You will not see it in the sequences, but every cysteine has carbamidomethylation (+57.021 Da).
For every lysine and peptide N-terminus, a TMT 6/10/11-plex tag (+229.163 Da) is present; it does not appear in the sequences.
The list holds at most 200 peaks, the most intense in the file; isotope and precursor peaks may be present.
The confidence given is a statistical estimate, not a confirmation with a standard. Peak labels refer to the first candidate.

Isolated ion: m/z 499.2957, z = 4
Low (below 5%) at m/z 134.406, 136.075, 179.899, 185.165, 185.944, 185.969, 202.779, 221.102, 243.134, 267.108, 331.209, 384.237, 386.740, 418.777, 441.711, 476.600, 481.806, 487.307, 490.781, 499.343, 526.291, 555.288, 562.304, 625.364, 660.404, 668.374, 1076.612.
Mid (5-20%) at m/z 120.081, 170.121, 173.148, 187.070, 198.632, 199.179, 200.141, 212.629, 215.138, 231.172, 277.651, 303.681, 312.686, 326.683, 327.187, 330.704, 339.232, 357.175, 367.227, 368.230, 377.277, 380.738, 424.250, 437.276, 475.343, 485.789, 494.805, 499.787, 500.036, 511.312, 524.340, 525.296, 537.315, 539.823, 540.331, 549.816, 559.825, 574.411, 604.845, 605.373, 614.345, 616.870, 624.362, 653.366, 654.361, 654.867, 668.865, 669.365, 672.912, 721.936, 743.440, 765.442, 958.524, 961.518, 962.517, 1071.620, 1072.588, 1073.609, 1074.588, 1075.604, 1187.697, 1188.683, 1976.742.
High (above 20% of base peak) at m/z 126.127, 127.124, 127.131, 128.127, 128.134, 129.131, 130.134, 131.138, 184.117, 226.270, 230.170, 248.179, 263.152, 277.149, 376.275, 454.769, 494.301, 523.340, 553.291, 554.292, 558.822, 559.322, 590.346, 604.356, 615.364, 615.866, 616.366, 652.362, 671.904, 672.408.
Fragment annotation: 126.13 [reporter ion] | 127.12 [reporter ion] | 127.13 [reporter ion] | 128.13 [reporter ion] | 128.13 [reporter ion] | 129.13 [reporter ion] | 130.13 [reporter ion] | 131.14 [reporter ion] | 184.12 [b1++] | 187.07 [GE internal] | 212.63 [b2++] | 215.14 [LE-CO internal] | 230.17 [whole tag] | 231.17 [whole tag 13C] | 243.13 [LE internal] | 277.15 [b3++] | 277.65 [b3++ 13C] | 326.68 [b4++] | 327.19 [b4++ 13C] | 339.23 [a1+] | 357.18 [LEN internal] | 367.23 [b1+] | 368.23 [b1+ 13C] | 376.28 [y1+] | 377.28 [y1+ 13C] | 380.74 [y4++] | 384.24 [NIR internal] | 424.25 [b2+] | 437.28 [y5++] | 485.79 [y6-NH3++] | 494.30 [y6++] | 494.81 [y6++ 13C] | 525.30 [a3+] | 549.82 [y7-H2O++] | 553.29 [b3+] | 554.29 [b3+ 13C] | 558.82 [y7++] | 559.32 [y7++ 13C] | 559.83 [y7++ 13C2] | 615.36 [y8++] | 615.87 [y8++ 13C] | 616.37 [y8++ 13C2] | 616.87 [y8++ 13C3] | 624.36 [a4+] | 625.36 [a4+ 13C] | 652.36 [b4+] | 653.37 [b4+ 13C] | 671.90 [y9++] | 672.41 [y9++ 13C] | 672.91 [y9++ 13C2] | 743.44 [y4-NH3+] | 765.44 [b5+]
Match: HGEVILENIRPMK
Est. probability: 99%
PTMs: only the fixed ones
Formula: C83[13C]8H154N22[15N]2O23S
Theoretical neutral mass: 1993.1548 Da
Explained intensity: 68%
Protein match: Nesprin-2 (SYNE2, Q8WXH0)
Protein's organism: Homo sapiens
Measured neutral mass: 1993.154 Da
Residues whose order the peaks leave open: R10-M12

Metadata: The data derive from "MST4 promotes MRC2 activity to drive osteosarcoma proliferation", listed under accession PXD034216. The sample was sourced from Homo sapiens. Conditions of this sample: strain: SaOS-2; material: osteosarcoma cells; tmt mix: MST4 overexpression and empty vector control, three replicates each. Digest: trypsin. The measurements used Orbitrap Fusion as the mass spectrometer and HCD for fragmentation.